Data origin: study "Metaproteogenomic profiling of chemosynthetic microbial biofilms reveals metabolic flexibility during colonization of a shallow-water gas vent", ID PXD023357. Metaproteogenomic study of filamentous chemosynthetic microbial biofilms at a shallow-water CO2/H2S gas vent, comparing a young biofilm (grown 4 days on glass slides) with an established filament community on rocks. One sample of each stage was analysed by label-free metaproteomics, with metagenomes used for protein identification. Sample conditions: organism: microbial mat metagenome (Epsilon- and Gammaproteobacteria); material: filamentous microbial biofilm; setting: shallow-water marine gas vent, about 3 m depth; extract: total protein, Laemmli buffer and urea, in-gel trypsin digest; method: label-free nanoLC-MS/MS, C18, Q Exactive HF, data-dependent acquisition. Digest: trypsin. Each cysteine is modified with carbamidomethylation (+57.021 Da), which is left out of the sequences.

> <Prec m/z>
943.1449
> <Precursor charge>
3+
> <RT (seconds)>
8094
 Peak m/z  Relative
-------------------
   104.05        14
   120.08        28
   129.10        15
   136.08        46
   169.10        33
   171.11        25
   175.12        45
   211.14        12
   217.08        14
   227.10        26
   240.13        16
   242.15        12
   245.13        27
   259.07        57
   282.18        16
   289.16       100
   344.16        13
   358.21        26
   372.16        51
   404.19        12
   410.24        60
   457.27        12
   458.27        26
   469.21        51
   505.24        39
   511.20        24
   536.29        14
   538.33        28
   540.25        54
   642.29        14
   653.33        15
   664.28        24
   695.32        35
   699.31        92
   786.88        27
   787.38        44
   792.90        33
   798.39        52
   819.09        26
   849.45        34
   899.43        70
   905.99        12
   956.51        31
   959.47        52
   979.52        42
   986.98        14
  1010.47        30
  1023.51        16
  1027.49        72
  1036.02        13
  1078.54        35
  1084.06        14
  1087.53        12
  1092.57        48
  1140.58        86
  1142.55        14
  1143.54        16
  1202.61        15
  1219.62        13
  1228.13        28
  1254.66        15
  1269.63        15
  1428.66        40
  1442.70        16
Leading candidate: QMIPALQKPSYAN[+0.9840]MIIQTVGHTDNR
Confidence: favoured, 80%
Neutral mass: 2826.413 Da
Annotated peaks: 104.05 -> Imm-M; 136.08 -> Imm-Y; 169.10 -> internal-PA; 175.12 -> y1; 211.14 -> internal-IP; 217.08 -> internal-TD; 242.15 -> internal-LQ; 245.13 -> internal-MI; 282.18 -> internal-IPA; 289.16 -> y2; 404.19 -> y3; 410.24 -> internal-PALQ; 505.24 -> y4; 538.33 -> internal-PALQK; 642.29 -> y5; 699.31 -> y6; 798.39 -> y7; 819.09 -> y22^3; 899.43 -> y8; 959.47 -> y17^2; 1010.47 -> y9-NH3; 1023.51 -> y18^2; 1027.49 -> y9; 1078.54 -> y19-H2O^2; 1087.53 -> y19^2; 1140.58 -> y10; 1219.62 -> y22-NH3^2; 1228.13 -> y22^2